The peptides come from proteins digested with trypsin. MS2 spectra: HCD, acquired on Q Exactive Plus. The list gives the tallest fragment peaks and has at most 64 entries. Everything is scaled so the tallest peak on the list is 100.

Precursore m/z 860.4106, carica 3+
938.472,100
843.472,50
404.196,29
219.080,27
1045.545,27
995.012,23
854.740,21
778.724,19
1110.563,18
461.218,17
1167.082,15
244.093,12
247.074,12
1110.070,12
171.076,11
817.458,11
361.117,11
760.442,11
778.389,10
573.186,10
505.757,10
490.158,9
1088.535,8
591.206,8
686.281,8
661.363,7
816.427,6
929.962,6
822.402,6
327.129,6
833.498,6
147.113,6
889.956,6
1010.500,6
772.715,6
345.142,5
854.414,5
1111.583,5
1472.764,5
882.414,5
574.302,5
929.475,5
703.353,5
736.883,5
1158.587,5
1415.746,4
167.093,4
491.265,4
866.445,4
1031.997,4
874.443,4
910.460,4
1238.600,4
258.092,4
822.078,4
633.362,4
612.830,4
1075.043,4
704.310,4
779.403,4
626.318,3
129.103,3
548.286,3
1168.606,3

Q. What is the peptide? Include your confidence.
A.
1) DMNETLPGERPDTIH(cam)LEGLPC(cam)K - probable, 90%

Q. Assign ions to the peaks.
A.
129.103  y1-H2O
147.113  y1
219.080  a2
244.093  int(NE)
247.074  b2
258.092  int(PC(cam))
327.129  int(NET-H2O)
345.142  int(NET)
361.117  b3
404.196  y3
490.158  b4
505.757  y8^2
573.186  b5-H2O
574.302  y5
591.206  b5
612.830  y10^2
686.281  b6-H2O
703.353  y6
778.389  y20^3
778.724  y20^3 M+1
816.427  y7
854.414  precursor-H2O^3
854.740  precursor-NH3^3
882.414  b15^2
889.956  y15^2
929.475  y16-H2O^2
929.962  y16-NH3^2
938.472  y16^2
995.012  y17^2
1010.500  y8
1031.997  b18^2
1045.545  y18^2
1088.535  b19^2
1110.070  y19^2
1110.563  y19^2 M+1
1158.587  y20-NH3^2
1167.082  y20^2